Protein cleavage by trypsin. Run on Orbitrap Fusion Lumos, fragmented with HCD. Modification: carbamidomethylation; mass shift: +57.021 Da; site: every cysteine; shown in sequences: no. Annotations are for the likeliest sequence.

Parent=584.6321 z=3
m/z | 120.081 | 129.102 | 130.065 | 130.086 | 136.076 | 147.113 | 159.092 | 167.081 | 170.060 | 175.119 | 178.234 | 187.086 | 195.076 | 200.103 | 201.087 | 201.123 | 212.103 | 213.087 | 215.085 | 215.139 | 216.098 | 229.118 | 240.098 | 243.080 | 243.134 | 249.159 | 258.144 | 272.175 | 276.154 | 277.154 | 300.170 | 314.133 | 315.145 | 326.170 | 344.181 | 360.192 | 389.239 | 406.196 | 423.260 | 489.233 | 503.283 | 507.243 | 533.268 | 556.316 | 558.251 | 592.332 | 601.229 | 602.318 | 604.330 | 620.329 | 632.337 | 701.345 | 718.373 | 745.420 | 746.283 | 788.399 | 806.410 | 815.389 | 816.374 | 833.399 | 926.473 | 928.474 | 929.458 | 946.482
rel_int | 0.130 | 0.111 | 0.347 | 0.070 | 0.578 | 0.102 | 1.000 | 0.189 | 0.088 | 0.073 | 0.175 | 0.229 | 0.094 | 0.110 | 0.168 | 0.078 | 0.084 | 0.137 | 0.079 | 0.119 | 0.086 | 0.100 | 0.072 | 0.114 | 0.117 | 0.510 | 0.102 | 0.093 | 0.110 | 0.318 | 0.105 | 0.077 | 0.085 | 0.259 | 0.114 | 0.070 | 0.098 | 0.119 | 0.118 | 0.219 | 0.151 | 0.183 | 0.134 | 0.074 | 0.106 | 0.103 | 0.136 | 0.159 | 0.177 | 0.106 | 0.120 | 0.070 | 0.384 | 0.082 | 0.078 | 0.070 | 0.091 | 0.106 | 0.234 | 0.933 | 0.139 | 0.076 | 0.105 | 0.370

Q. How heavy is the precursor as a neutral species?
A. The neutral mass is 1750.874 Da, from (m/z − 1.00728) × 3.

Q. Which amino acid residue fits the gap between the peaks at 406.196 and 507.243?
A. The peaks are 101.047 apart, matching threonine (T) with residue mass 101.048.

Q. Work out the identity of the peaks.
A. 147.11 is y1+ +K, 276.15 is y2+ +E, 389.24 is y3+ +L, 503.28 is y4+ +N, 604.33 is y5+ +T, 718.37 is y6+ +N, 833.40 is y7+ +D, 946.48 is y8+ +L, 277.15 is b2+ +YL, 406.20 is b3+ +E, 507.24 is b4+ +T, 620.33 is b5+ +L, 806.41 is b6+ +W, 129.10 is y1-H2O+, 130.09 is y1-NH3+, 258.14 is y2-H2O+, 701.35 is y6-NH3+, 815.39 is y7-H2O+, 816.37 is y7-NH3+, 928.47 is y8-H2O+, 929.46 is y8-NH3+, 489.23 is b4-H2O+, 602.32 is b5-H2O+, 788.40 is b6-H2O+, 249.16 is a2+, 592.33 is a5+, 201.12 is internal LD-CO, 215.14 is internal TL, 216.10 is internal NT, 229.12 is internal LD, 243.13 is internal LE, 272.18 is internal LW-CO, 300.17 is internal LW, 326.17 is internal LET-H2O, 344.18 is internal LET, 136.08 is immonium Y, 159.09 is immonium W

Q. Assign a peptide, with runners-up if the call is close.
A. YLETLWLDNTNLEK (confidence 99%)